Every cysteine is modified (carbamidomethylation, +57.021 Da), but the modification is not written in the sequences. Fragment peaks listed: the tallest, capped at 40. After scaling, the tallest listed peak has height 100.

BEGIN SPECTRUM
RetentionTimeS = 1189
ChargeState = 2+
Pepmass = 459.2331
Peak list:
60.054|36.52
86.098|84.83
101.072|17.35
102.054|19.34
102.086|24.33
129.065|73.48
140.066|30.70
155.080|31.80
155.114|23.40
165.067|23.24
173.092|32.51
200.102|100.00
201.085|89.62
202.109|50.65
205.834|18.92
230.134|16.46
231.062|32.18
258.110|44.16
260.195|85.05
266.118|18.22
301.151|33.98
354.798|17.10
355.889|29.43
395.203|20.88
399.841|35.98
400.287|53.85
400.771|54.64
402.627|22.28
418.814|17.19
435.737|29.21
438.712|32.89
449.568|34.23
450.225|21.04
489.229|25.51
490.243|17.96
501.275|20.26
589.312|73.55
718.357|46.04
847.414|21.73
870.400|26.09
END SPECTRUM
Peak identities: immonium L/I at 86.10 | a2 at 101.07 | immonium E at 102.05 | b2 at 129.07 | b3 at 200.10 | y2 at 260.20 | y7²⁺ at 395.20 | parent-H2O²⁺ at 450.23 | y4 at 490.24 | y5 at 589.31 | y6 at 718.36
Leading candidate: AGAEVN(deam)DIK (probable)
Elemental formula: C38H64N10O16 | Calculated monoisotopic mass: 916.4502 Da | Precursor error: +1.6 ppm | Explained intensity: 38% | Backbone bonds with an ion: 5 of 8 | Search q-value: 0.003 | Source protein: Phosphoesterase (hflC, I3R2N0) | Species: Haloferax mediterranei | Stretches of unproven order: A1-G2, N6-D7, I8-K9

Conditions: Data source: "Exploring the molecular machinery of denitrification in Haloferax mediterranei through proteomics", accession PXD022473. Sample organism: Haloferax mediterranei ATCC 33500. The sample: strain: R-4 (ATCC 33500); material: membrane fraction (detergent micelles); genotype: wild type; treatment: anaerobic with 50 mM nitrate (denitrifying); time: 6 days anaerobic incubation; medium: 20% salt water with 0.5% yeast extract; extract: Triton X-100 solubilised membrane proteins; method: reversed-phase peptide LC, positive ESI QTOF, Auto MS/MS. enzyme=trypsin. The data were collected using CID fragmentation.